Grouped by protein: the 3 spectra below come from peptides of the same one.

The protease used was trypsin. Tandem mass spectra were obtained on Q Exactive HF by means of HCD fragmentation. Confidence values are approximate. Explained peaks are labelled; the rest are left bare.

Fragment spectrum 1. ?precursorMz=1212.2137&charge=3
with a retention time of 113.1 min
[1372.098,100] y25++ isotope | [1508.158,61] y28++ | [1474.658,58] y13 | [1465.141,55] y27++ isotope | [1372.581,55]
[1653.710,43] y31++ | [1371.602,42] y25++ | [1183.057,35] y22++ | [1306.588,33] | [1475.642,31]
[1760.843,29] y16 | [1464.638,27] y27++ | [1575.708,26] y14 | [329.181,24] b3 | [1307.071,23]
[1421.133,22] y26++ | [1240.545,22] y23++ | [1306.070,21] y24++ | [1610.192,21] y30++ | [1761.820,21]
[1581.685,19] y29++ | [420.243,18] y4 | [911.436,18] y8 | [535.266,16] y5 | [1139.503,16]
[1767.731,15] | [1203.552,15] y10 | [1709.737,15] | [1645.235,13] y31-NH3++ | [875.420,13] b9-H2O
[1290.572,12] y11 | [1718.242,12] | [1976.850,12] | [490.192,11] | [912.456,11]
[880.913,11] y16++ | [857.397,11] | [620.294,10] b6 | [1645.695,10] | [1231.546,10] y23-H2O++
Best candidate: SIQSGFSSVMMDGSLMTDGKTPSSYEYNVDTTAK
ID confidence: 0.99

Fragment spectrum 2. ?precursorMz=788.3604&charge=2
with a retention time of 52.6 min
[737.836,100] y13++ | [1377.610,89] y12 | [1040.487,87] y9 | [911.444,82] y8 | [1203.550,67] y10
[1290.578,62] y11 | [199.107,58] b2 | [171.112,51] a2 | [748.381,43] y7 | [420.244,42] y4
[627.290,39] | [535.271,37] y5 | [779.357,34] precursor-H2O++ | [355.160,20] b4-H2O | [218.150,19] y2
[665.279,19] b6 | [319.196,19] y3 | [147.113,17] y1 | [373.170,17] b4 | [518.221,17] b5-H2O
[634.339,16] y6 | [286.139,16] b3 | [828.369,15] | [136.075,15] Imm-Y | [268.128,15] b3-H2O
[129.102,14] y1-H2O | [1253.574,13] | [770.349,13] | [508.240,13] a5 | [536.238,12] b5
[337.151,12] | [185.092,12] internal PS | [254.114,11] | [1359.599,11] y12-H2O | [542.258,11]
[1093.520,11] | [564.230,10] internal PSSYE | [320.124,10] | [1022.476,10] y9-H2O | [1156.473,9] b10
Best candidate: TPSSYEYNVDTTAK
ID confidence: 0.99

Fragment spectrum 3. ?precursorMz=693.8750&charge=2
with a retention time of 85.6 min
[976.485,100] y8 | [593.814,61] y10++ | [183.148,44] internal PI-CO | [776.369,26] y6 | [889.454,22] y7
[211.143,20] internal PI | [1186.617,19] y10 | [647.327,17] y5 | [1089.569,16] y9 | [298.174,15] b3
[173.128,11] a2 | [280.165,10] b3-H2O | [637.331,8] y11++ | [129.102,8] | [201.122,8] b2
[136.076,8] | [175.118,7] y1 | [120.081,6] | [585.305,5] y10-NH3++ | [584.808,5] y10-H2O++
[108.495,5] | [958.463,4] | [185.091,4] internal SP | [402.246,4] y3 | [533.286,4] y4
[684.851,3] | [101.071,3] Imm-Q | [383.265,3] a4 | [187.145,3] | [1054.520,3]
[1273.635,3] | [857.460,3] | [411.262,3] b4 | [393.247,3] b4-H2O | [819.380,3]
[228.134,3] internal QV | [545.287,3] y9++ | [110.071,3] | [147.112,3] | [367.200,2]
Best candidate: ISPISLENMQVR
ID confidence: 0.99

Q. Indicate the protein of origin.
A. Fructose-1,6-bisphosphate aldolase (fba, A0A9E4U1K2, Candidatus Thiodiazotropha).

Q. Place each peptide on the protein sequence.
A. SIQSGFSSVMMDGSLMTDGKTPSSYEYNVDTTAK (94-127), TPSSYEYNVDTTAK (114-127), ISPISLENMQVR (332-343).

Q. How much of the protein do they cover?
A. A total of 46 of 354 residues (13%).